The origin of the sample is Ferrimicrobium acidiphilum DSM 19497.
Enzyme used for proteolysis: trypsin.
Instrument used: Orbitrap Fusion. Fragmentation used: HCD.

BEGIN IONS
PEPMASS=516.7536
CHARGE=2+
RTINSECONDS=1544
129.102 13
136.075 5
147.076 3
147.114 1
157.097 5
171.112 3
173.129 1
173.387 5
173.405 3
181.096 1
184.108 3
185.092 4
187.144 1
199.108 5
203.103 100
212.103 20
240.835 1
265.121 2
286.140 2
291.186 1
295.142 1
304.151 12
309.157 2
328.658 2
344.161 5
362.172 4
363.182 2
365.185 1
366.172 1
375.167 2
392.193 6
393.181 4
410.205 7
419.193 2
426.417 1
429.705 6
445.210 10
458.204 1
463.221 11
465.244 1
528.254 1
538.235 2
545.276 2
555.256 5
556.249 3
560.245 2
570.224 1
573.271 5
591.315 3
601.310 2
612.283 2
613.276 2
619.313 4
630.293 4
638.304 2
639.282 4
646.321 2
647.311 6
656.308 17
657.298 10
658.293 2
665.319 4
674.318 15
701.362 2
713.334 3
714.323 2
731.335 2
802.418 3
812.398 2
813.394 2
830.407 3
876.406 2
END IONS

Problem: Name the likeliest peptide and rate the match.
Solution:
1. GVPNPTYTPS (prob. 98%)

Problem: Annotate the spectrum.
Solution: 203.103 (y(2)) | 212.103 (PN internal) | 674.318 (PNPTYT internal) | 129.102 (a(2)) | 304.151 (y(3)) | 463.221 (PTYT internal) | 410.205 (PNPT internal) | 647.311 (y(6)-H2O) | 199.108 (PT internal) | 573.271 (PNPTY internal) | 136.075 (immonium Y) | 157.097 (b(2)) | 344.161 (PTY-H2O internal) | 362.172 (PTY internal) | 665.319 (y(6)) | 185.092 (y(2)-H2O) | 184.108 (PN-CO internal) | 171.112 (PT-CO internal) | 830.407 (b(8)) | 813.394 (b(8)-NH3) | 812.398 (b(8)-H2O) | 265.121 (TY internal) | 286.140 (y(3)-H2O) | 876.406 (y(8)) | 309.157 (PNP internal) | 465.244 (b(5)) | 181.096 (PT-H2O internal)

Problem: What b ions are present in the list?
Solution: b2, b5 and b8.

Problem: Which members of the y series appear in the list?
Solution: y2, y3, y6 and y8.

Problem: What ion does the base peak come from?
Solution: m/z: 203.103 | Ion: y(2) | Description: the last 2 residues (PS), charge 1+